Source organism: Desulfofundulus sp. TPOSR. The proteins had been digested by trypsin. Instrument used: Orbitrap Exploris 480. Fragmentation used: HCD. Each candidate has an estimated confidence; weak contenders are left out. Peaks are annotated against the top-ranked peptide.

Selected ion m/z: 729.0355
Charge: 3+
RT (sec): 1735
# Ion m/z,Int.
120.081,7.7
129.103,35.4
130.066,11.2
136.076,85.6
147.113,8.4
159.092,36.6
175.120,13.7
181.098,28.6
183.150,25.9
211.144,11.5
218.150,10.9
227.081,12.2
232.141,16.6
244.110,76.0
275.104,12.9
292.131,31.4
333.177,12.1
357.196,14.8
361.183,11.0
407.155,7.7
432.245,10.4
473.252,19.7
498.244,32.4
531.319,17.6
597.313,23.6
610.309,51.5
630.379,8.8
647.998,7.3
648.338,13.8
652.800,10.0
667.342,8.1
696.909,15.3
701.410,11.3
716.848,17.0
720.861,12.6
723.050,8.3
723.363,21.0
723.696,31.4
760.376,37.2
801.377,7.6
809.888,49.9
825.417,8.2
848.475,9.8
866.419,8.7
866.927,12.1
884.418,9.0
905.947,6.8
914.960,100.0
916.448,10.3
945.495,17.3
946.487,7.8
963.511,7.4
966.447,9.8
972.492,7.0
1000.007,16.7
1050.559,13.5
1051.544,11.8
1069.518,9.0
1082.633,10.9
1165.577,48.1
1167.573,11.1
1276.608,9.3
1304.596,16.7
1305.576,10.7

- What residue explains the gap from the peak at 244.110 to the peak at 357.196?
  Here the gap is 113.086, a match for leucine or isoleucine (L/I) with its residue mass of 113.084.

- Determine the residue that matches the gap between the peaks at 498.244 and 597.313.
  The separation is 99.069, consistent with valine (V) at residue mass 99.068.

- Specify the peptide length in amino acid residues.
  It contains 18 residues.

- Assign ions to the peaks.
  136.076 immonium Y, 159.092 immonium W, 175.120 y1, 181.098 y3^2, 183.150 int(LP-CO), 211.144 int(LP), 232.141 y2, 244.110 b2, 357.196 b3, 361.183 y3, 473.252 y8^2, 498.244 y4, 597.313 y5, 610.309 y15^3, 647.998 y16^3, 648.338 y16^3 13C, 652.800 y11^2, 716.848 y12^2, 723.363 p-NH3^3, 723.696 p-NH3^3 13C, 760.376 y6, 801.377 y13-NH3^2, 809.888 y13^2, 905.947 y15-H2O^2, 914.960 y15^2, 945.495 y8, 1000.007 y17^2, 1304.596 y11

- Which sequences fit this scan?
  WGLPIWKDEN[Deamidated]GKYVHEGR, 98%